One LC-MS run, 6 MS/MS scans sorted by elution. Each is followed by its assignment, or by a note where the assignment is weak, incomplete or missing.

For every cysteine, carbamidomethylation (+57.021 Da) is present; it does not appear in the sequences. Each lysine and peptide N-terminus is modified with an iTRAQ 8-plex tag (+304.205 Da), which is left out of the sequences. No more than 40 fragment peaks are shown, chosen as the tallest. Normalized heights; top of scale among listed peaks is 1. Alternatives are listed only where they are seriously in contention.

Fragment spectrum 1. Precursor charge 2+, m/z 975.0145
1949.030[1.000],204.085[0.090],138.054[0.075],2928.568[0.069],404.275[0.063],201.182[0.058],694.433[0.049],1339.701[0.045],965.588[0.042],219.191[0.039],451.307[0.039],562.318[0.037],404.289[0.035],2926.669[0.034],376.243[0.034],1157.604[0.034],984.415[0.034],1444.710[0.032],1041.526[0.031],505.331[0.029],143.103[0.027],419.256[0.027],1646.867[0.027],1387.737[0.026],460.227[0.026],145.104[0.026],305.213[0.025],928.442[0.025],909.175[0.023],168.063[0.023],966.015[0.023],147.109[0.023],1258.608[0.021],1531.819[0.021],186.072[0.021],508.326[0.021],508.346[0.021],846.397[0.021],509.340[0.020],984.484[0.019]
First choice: AADCFDLSNSLK (prob. 90%)
Chemical formula: C70[13C]14H137N21[15N]2O27S; Precursor error: -2.1 ppm
Interpreted peaks:
1949.030[1.000] p,204.085[0.090] ?,138.054[0.075] ?,2928.568[0.069] ?,404.275[0.063] ?,201.182[0.058] ?,694.433[0.049] ?,1339.701[0.045] ?,965.588[0.042] y6,219.191[0.039] ?,451.307[0.039] ?,562.318[0.037] b3,404.289[0.035] ?,2926.669[0.034] ?,376.243[0.034] b1,1157.604[0.034] ?,984.415[0.034] ?,1444.710[0.032] ?,1041.526[0.031] ?,505.331[0.029] ?,143.103[0.027] ?,419.256[0.027] ?,1646.867[0.027] ?,1387.737[0.026] y9,460.227[0.026] ?,145.104[0.026] ?,305.213[0.025] cleaved tag,928.442[0.025] ?,909.175[0.023] ?,168.063[0.023] ?,966.015[0.023] p-18(2+),147.109[0.023] ?,1258.608[0.021] ?,1531.819[0.021] ?,186.072[0.021] ?,508.326[0.021] ?,508.346[0.021] ?,846.397[0.021] ?,509.340[0.020] ?,984.484[0.019] ?

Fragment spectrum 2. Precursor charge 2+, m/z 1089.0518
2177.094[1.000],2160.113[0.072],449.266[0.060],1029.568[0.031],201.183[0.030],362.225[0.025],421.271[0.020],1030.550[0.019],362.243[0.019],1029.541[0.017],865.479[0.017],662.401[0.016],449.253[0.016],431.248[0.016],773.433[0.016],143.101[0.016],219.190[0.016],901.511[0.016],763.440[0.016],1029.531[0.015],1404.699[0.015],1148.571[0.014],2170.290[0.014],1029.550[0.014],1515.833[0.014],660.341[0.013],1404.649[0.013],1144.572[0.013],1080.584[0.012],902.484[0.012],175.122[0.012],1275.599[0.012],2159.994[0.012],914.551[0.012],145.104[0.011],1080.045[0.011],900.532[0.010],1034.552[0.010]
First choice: GSPNIEMDEHTFLINR (prob. 90%)
Chemical formula: C87[13C]7H149N26[15N]O30S; Precursor error: +0.0 ppm
Interpreted peaks:
2177.094[1.000] p,2160.113[0.072] ?,449.266[0.060] b2,1029.568[0.031] ?,201.183[0.030] ?,362.225[0.025] ?,421.271[0.020] a2,1030.550[0.019] ?,362.243[0.019] ?,1029.541[0.017] ?,865.479[0.017] ?,662.401[0.016] y5,449.253[0.016] ?,431.248[0.016] b2-18,773.433[0.016] b5,143.101[0.016] ?,219.190[0.016] ?,901.511[0.016] ?,763.440[0.016] y6,1029.531[0.015] ?,1404.699[0.015] ?,1148.571[0.014] b8,2170.290[0.014] ?,1029.550[0.014] y8,1515.833[0.014] ?,660.341[0.013] ?,1404.649[0.013] y11,1144.572[0.013] y9,1080.584[0.012] ?,902.484[0.012] b6,175.122[0.012] y1,1275.599[0.012] y10,2159.994[0.012] ?,914.551[0.012] ?,145.104[0.011] ?,1080.045[0.011] p-18(2+),900.532[0.010] ?,1034.552[0.010] ?

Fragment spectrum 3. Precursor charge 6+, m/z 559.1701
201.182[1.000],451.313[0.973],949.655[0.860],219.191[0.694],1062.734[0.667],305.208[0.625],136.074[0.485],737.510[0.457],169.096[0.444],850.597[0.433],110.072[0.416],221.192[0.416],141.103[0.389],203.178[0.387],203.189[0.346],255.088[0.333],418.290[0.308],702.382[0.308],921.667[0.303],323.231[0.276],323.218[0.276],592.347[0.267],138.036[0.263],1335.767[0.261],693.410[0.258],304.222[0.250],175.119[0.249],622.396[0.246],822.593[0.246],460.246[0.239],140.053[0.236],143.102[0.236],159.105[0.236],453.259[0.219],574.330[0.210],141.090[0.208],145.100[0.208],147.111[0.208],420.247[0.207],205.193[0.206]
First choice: no confident match

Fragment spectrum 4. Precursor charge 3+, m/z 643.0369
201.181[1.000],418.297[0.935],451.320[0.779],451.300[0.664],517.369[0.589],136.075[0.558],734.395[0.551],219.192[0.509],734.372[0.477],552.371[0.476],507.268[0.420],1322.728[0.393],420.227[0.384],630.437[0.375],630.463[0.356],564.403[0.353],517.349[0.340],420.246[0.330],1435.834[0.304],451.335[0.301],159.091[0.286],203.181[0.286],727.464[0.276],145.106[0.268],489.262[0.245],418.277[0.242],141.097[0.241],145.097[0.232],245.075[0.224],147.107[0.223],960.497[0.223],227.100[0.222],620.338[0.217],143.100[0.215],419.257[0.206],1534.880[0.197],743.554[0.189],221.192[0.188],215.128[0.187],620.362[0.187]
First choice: LVLLDEADAMTK (prob. 65%); alternatively none of these (prob. 35%)
Interpreted peaks:
201.181[1.000] ?,418.297[0.935] b1,451.320[0.779] y1,451.300[0.664] ?,517.369[0.589] b2,136.075[0.558] ?,734.395[0.551] ?,219.192[0.509] ?,734.372[0.477] ?,552.371[0.476] y2,507.268[0.420] ?,1322.728[0.393] ?,420.227[0.384] ?,630.437[0.375] b3,630.463[0.356] ?,564.403[0.353] ?,517.349[0.340] ?,420.246[0.330] ?,1435.834[0.304] ?,451.335[0.301] ?,159.091[0.286] ?,203.181[0.286] ?,727.464[0.276] ?,145.106[0.268] ?,489.262[0.245] ?,418.277[0.242] ?,141.097[0.241] ?,145.097[0.232] ?,245.075[0.224] ?,147.107[0.223] ?,960.497[0.223] ?,227.100[0.222] ?,620.338[0.217] ?,143.100[0.215] ?,419.257[0.206] ?,1534.880[0.197] ?,743.554[0.189] ?,221.192[0.188] ?,215.128[0.187] ?,620.362[0.187] ?

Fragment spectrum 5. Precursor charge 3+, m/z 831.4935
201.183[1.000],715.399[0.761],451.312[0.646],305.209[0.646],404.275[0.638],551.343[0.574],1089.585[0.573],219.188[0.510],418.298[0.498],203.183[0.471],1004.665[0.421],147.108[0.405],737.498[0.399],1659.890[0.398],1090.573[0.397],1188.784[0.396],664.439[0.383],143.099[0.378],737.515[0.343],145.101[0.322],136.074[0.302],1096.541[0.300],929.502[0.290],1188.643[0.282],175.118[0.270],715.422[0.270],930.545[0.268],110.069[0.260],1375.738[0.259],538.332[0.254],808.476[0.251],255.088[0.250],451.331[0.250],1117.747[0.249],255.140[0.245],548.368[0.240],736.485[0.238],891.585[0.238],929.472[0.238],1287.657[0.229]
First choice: KPGLIALFDVDGTLTAPR (prob. 90%)
Chemical formula: C100[13C]14H190N28[15N]2O31; Precursor error: -1.5 ppm
Interpreted peaks:
201.183[1.000] ?,715.399[0.761] y7,451.312[0.646] ?,305.209[0.646] ?,404.275[0.638] ?,551.343[0.574] ?,1089.585[0.573] ?,219.188[0.510] ?,418.298[0.498] ?,203.183[0.471] ?,1004.665[0.421] b4,147.108[0.405] ?,737.498[0.399] ?,1659.890[0.398] ?,1090.573[0.397] ?,1188.784[0.396] b6,664.439[0.383] ?,143.099[0.378] ?,737.515[0.343] b1,145.101[0.322] ?,136.074[0.302] ?,1096.541[0.300] ?,929.502[0.290] y9,1188.643[0.282] ?,175.118[0.270] y1,715.422[0.270] ?,930.545[0.268] ?,110.069[0.260] ?,1375.738[0.259] y13,538.332[0.254] ?,808.476[0.251] ?,255.088[0.250] ?,451.331[0.250] ?,1117.747[0.249] b5,255.140[0.245] ?,548.368[0.240] ?,736.485[0.238] ?,891.585[0.238] b3,929.472[0.238] ?,1287.657[0.229] y12-17

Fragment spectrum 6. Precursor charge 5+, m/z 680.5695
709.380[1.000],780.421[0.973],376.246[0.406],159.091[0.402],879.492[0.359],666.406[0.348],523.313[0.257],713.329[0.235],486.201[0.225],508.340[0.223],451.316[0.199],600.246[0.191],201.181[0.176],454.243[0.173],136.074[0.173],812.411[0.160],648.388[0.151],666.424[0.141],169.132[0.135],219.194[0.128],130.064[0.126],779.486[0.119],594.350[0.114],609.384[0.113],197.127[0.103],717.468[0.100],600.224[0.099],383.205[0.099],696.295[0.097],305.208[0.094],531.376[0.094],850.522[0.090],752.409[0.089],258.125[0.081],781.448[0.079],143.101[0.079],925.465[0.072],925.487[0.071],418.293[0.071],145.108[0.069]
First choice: AFADAVPSWDNIVIAYEPVWAIGTGK (prob. 90%)
Chemical formula: C146[13C]14H240N36[15N]2O43; Precursor error: -1.8 ppm; Source protein: Triosephosphate isomerase (Ahy_A06g028368, A0A445CR15)
Interpreted peaks:
709.380[1.000] b4,780.421[0.973] b5,376.246[0.406] b1,159.091[0.402] W immonium,879.492[0.359] b6,666.406[0.348] y4,523.313[0.257] b2,713.329[0.235] ?,486.201[0.225] ?,508.340[0.223] y2,451.316[0.199] y1,600.246[0.191] ?,201.181[0.176] ?,454.243[0.173] int PVWA,136.074[0.173] Y immonium,812.411[0.160] ?,648.388[0.151] y4-18,666.424[0.141] ?,169.132[0.135] int VP-28,219.194[0.128] ?,130.064[0.126] ?,779.486[0.119] y5,594.350[0.114] b3,609.384[0.113] y3,197.127[0.103] int VP,717.468[0.100] ?,600.224[0.099] ?,383.205[0.099] int PVW,696.295[0.097] ?,305.208[0.094] ?,531.376[0.094] ?,850.522[0.090] y6,752.409[0.089] ?,258.125[0.081] int WA,781.448[0.079] ?,143.101[0.079] ?,925.465[0.072] ?,925.487[0.071] ?,418.293[0.071] ?,145.108[0.069] ?

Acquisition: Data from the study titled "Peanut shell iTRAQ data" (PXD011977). The material is from Arachis hypogaea. Proteomic identification and quantitation of peanut shells under different treatment conditions. Samples were iTRAQ-labelled, pooled into two multiplexed sets, and each set was separated into high-pH reversed-phase fractions analysed by LC-MS/MS. The sample: run type: fraction series; material: shell; extract: high-pH reversed-phase peptide fraction; itraq channels: mixed treatment conditions. The digest was prepared with trypsin. Instrument: TripleTOF 5600.